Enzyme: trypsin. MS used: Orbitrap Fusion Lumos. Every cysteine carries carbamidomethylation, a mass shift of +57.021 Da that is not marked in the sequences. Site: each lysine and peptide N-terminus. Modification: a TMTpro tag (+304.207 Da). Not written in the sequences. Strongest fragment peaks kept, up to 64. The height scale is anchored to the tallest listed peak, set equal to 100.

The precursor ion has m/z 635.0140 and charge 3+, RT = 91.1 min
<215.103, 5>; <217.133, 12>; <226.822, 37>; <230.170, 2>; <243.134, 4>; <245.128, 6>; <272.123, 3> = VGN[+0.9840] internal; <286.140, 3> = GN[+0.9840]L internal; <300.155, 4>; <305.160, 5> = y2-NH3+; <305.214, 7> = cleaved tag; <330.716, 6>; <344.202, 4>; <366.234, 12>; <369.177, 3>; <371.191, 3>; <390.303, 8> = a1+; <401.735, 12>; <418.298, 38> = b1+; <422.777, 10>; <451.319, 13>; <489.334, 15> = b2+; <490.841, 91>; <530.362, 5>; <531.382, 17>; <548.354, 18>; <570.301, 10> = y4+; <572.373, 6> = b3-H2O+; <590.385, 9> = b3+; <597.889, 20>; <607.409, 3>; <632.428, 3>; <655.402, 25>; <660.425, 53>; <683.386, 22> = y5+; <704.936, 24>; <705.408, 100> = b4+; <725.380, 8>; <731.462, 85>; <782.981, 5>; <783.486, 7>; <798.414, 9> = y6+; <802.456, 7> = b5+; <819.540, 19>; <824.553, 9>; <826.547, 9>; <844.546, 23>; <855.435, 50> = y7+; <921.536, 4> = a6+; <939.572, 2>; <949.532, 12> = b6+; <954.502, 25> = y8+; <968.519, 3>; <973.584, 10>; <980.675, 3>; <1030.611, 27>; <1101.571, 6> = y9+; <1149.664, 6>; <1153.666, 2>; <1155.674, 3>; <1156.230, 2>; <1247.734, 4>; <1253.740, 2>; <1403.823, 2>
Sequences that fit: {"IATDPFVGN[+0.9840]LTFFR": "confident, 99%"}
Chemical formula: C84[13C]7H136N18[15N]2O24 | Theoretical neutral mass: 1902.0212 Da | Mass error: -0.5 ppm | Explained intensity: 35% | Neutral mass: 1902.020 Da